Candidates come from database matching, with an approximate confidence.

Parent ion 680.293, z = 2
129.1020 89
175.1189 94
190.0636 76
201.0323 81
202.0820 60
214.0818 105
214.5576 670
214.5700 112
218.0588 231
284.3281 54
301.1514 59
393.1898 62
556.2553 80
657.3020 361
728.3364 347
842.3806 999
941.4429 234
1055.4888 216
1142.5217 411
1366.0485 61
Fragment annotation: y1 175.12 | a2 190.06 | int SN 202.08 | b2 218.06 | int SNV 301.15 | y3 393.19 | y4 556.26 | y5 657.30 | y6 728.34 | y7 842.38 | y8 941.44 | y9 1055.49 | y10 1142.52
Suggested sequence: GC[+57.0215]SNVNATYSMR
How sure: 99%
Modified residues: carbamidomethylation on C2
Intensity explained: 73%
Observed mass: 1358.571 Da
Order not fixed by the main ion series: G1-C2, S10-M11

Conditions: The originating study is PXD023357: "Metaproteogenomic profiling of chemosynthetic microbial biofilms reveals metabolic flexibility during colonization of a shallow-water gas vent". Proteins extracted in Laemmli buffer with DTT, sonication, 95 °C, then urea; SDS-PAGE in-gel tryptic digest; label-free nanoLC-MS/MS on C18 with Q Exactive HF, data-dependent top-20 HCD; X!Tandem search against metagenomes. Sample conditions: organism: microbial mat metagenome (Epsilon- and Gammaproteobacteria); material: filamentous microbial biofilm; setting: shallow-water marine gas vent, about 3 m depth; extract: total protein, Laemmli buffer and urea, in-gel trypsin digest; method: label-free nanoLC-MS/MS, C18, Q Exactive HF, data-dependent acquisition. For digestion, trypsin was used.